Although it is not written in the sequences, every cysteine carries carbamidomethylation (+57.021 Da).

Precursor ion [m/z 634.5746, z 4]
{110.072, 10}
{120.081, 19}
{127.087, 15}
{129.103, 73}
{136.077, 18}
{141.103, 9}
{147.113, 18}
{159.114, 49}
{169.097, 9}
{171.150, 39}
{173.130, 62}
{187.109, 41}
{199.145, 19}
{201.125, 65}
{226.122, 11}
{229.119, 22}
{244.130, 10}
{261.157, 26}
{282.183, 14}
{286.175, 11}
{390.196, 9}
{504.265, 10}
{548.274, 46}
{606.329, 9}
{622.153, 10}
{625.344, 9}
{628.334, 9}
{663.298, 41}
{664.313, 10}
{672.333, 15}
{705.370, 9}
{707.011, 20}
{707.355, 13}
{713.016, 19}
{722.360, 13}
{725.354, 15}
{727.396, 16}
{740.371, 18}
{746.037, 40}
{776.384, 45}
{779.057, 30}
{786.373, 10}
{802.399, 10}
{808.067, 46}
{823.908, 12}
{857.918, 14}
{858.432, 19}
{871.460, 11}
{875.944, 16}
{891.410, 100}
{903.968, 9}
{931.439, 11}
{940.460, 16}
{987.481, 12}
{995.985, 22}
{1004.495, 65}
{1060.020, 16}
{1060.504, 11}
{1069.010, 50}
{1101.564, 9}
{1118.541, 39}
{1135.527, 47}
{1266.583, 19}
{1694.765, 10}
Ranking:
1. LSVVEQEKIDKMMIDLDGTENK - 0.99
Modifications: none; Formula: C107H183N27O39S2; Monoisotopic mass: 2534.2608 Da; Matched intensity: 76%; Protein: Beta-enolase (ENO3, A0ABM5EJR9); Location: 82-103; Organism: Pogona vitticeps; Precursor neutral mass: 2534.269 Da
Fragment ions: y1-H2O at 129.103, y1 at 147.113, int(SV-CO) at 159.114, int(SV-H2O) at 169.097, int(VV-CO) at 171.150, a2 at 173.130, int(SV) at 187.109, int(VV) at 199.145, b2 at 201.125, int(VE) at 229.119, y2-NH3 at 244.130, y2 at 261.157, b3-H2O at 282.183, int(SVV) at 286.175, y3 at 390.196, y5 at 548.274, y6 at 663.298, y18+++ at 713.016, y19+++ at 746.037, y7 at 776.384, y20+++ at 779.057, y21+++ at 808.067, b15-H2O++ at 871.460, y15++ at 875.944, y8 at 891.410, y16++ at 940.460, y9-NH3 at 987.481, y17-NH3++ at 995.985, y9 at 1004.495, y18-H2O++ at 1060.020, y18-NH3++ at 1060.504, y18++ at 1069.010, y19++ at 1118.541, y10 at 1135.527, y11 at 1266.583

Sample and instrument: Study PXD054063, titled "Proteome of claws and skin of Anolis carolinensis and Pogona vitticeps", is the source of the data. Species in the dataset: Anolis carolinensis and Pogona vitticeps. Sample conditions: material: back skin. Enzyme: trypsin. Tandem mass spectra were obtained on Orbitrap Exploris 480 by means of HCD fragmentation.